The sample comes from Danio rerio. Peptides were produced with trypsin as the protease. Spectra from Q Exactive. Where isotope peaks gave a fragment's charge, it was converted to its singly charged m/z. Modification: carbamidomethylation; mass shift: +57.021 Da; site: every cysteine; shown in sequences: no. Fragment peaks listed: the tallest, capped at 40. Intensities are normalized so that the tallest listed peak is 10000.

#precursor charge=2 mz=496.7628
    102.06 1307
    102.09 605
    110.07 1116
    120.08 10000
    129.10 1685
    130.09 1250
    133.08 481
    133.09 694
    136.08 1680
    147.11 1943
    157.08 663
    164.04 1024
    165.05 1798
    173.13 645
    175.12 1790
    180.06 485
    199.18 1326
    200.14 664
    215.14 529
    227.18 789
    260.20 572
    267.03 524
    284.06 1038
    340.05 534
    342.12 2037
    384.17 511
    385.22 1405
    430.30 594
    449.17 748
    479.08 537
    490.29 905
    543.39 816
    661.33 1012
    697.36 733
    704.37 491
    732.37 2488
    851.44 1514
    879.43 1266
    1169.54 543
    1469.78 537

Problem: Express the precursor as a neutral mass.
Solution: 991.511 Da, where the mass equals 2 times (m/z − 1.00728).

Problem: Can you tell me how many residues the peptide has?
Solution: 8 residues in total.

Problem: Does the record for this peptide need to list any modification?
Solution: None.

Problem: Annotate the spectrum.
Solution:
y1 +K	147.11
y5	661.33
y7 +FA	879.43
b6	732.37
y1-H2O	129.10
y1-NH3	130.09
a6	704.37
imm. E	102.06
imm. F	120.08

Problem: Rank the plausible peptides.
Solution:
* IFAERDNK [99%]

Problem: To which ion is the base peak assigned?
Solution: The ion at m/z 120.08 is imm. F, corresponding to the immonium ion of phenylalanine.